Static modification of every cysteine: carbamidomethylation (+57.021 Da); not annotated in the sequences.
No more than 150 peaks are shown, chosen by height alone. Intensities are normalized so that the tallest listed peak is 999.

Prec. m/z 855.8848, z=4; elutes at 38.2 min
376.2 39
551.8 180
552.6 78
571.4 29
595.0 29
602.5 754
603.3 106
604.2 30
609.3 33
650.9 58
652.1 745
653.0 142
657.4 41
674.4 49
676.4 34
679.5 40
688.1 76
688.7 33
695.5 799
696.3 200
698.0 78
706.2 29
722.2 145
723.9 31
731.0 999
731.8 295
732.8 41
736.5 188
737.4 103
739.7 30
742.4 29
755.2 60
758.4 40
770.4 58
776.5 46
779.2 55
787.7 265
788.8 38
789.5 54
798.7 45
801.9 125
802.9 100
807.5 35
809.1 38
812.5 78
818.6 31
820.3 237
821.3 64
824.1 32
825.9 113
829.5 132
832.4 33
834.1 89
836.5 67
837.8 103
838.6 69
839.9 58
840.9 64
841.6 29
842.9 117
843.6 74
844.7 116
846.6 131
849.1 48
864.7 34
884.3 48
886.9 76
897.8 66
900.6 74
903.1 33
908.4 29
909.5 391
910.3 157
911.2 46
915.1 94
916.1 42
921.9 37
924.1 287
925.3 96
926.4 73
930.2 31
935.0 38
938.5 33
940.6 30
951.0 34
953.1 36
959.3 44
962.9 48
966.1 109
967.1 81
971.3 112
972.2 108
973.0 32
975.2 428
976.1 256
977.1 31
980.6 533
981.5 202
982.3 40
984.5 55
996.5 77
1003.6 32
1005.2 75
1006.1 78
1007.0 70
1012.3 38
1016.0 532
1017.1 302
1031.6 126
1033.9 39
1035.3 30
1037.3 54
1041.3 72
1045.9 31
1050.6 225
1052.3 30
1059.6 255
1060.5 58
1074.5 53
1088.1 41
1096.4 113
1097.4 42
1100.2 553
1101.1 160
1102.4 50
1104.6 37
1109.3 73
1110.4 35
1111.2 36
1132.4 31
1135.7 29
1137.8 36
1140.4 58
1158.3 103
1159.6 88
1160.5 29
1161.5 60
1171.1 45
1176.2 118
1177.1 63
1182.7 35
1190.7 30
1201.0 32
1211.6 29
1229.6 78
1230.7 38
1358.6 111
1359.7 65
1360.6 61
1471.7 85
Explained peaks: y_10^2 = 551.8, y_11^2 = 602.5, y_12^2 = 652.1, y_13^2 = 695.5, y_15^2 = 787.7, y_17^2 = 909.5, y_18^2 = 975.2, y_19^2 = 1031.6, y_20^2 = 1096.4, b_11 = 1158.3, b_12 = 1229.6, b_13 = 1358.6, b_14 = 1471.7, b_14^2 = 736.5, b_17^2 = 924.1, b_18^2 = 980.6, b_19^2 = 1016.0, b_20^2 = 1059.6, b_22^2 = 1159.6, b_17-18^2 = 915.1, b_20-18^2 = 1050.6, b_21-18^2 = 1100.2, y_14^2 or y_20^3 = 731.0, b_12 iso1 = 1230.7, b_13 iso1 = 1359.7
Potential peptides: {"MGSEGFNFNSSAEIMDEIASVTPSYAGVSHER via the M+1 peak": 0.90}
Explained intensity: 49%
Cleavages seen: 11 of 31
Stretches of unproven order: M1-S11, D16-E17, P23-R32

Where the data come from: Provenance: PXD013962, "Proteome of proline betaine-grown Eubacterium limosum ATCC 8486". Sample origin: Eubacterium limosum. Experimental condition: strain: ATCC 8486; material: cells; medium: defined medium with 50 mM proline betaine; treatment: growth substrate proline betaine. enzyme=trypsin. Mass spectrometer used: Orbitrap Fusion. Expect fragment mass errors of up to 0.5 m/z.